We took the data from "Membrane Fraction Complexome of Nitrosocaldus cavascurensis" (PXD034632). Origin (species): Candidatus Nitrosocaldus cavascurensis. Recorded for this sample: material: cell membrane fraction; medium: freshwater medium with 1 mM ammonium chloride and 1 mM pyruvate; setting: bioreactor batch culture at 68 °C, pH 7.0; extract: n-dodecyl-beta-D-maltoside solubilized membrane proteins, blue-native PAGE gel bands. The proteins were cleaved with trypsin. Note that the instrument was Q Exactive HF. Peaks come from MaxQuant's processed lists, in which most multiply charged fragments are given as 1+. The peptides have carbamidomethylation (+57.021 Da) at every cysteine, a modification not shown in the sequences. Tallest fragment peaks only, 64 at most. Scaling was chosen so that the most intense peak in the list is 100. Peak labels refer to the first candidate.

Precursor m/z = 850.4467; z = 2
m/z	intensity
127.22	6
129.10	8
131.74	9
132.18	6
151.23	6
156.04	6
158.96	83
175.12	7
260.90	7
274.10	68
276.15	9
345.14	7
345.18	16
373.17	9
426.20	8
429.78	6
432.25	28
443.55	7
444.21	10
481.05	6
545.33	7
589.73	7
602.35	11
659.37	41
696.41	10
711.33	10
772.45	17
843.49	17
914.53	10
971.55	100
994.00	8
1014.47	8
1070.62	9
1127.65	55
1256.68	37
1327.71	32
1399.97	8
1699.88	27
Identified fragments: 276.15 is y2 +EK, 432.25 is y4 +GV, 545.33 is y5 +I, 602.35 is y6 +G, 659.37 is y7 +G, 772.45 is y8 +I, 843.49 is y9 +A, 914.53 is y10 +A, 971.55 is y11 +G, 1070.62 is y12 +V, 1127.65 is y13 +G, 1256.68 is y14 +E, 1327.71 is y15 +A, 274.10 is b3 +TGD, 373.17 is b4 +V, 444.21 is b5 +A, 129.10 is y1-H2O, 426.20 is b5-H2O, 711.33 is b8-H2O, 345.18 is a4, 1699.88 is precursor
Proposed sequence: TGDVAEGVGAAIGGIGVEK, probability 99%
PTMs: none
Molecular formula: C72H122N20O27
Monoisotopic mass: 1698.8788 Da
Precursor mass error: +0.0 ppm
Matched intensity: 73%
Bond coverage: 14 of 18
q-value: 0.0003
From protein: DUF1512 domain-containing protein (NCAV_1076, A0A2K5ARH6)
Location: 308-326
Neutral mass: 1698.879 Da
Order not fixed by the main ion series: T1-D3, G16-V17, E18-K19